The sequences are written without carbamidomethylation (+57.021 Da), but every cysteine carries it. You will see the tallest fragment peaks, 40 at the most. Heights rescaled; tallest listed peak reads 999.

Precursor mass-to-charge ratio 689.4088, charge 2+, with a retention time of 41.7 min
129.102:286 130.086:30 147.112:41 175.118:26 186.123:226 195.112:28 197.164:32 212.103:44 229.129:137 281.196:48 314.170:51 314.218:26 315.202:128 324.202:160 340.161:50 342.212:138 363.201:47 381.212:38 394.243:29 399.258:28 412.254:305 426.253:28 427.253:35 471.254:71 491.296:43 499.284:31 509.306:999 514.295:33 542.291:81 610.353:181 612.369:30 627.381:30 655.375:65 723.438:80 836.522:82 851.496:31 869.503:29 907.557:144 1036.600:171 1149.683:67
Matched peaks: y1 +K 147.112, y3 +PA 315.202, y4 +P 412.254, y5 +P 509.306, y6 +T 610.353, y7 +I 723.438, y8 +I 836.522, y9 +A 907.557, y10 +E 1036.600, y11 +L 1149.683, b2 +[Carbamyl]-GK 229.129, b3 +L 342.212, b4 +E 471.254, b5 +A 542.291, b6 +I 655.375, b8 +IT 869.503, y1-H2O 129.102, y1-NH3 130.086, y4-H2O 394.243, b2-NH3 212.103, b3-H2O 324.202, b8-H2O 851.496, b8-H2O++ 426.253, a3 314.218, a5 514.295, a6 627.381, internal PP 195.112, internal LEA 314.170, internal PPPA 363.201, internal AIIT 399.258, internal LEAI 427.253
Peptide: [Carbamyl]-GKLEAIITPPPAK
Estimated probability: 99%
Modified residues: carbamylation on the N-terminus | Intensity explained: 87% | Neutral mass: 1376.803 Da

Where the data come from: Sample: Homo sapiens. Conditions of this sample: clinical group: histologically normal; time: fetal; material: testis; extract: basic reversed-phase peptide fractionation; method: basic reversed-phase fractionation, LTQ Orbitrap Elite; fraction: 11. The proteins had been digested by trypsin. The data were collected using HCD fragmentation.